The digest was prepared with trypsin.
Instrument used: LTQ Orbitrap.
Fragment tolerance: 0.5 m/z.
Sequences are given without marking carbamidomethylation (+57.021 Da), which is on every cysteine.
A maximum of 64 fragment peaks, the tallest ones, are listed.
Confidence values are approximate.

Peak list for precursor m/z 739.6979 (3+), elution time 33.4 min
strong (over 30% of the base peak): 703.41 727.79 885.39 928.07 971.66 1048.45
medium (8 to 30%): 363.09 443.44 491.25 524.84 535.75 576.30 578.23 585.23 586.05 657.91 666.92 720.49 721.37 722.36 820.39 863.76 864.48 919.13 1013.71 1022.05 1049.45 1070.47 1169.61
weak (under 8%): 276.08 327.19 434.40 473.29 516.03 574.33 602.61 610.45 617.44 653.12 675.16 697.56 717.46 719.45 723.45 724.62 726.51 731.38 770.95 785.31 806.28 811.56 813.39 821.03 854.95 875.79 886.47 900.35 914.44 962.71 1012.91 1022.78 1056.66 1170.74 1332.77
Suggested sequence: no peptide assigned
Precursor neutral mass: 2216.072 Da